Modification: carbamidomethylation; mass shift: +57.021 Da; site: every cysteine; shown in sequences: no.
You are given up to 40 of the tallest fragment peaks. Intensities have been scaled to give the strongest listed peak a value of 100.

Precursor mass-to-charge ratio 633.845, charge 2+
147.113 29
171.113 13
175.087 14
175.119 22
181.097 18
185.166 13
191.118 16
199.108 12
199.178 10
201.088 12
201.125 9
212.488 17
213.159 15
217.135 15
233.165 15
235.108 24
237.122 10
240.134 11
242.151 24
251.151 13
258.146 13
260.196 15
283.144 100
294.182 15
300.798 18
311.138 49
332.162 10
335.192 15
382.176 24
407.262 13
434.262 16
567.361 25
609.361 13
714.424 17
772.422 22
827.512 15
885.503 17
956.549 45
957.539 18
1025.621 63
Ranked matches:
- FYALYTTFIK [very strong, 99%]
PTMs: none | Matched intensity: 39% | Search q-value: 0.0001 | Measured neutral mass: 1265.675 Da
Interpreted peaks: 147.113 (y1), 260.196 (y2), 407.262 (y3), 609.361 (y5), 772.422 (y6), 885.503 (y7), 956.549 (y8), 311.138 (b2), 382.176 (b3), 283.144 (a2)

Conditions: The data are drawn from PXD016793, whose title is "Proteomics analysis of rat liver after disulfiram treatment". The sample comes from Rattus norvegicus. The study asks how long-term dietary disulfiram changes the liver proteome in relation to its anti-obesity effects. Male Sprague-Dawley rats were fed standard diet alone or supplemented with a low or high dose of disulfiram for 12 weeks (8 per group). Livers were analysed by label-free proteomics. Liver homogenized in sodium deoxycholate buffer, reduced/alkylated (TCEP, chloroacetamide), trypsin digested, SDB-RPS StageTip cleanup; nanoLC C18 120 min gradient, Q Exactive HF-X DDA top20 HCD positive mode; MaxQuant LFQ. Recorded for this sample: strain: Sprague-Dawley; material: liver; treatment: disulfiram; dose: 100 mg/kg body weight; medium: standard diet; time: 12 weeks. The sample was digested using trypsin. Fragmentation mode: HCD.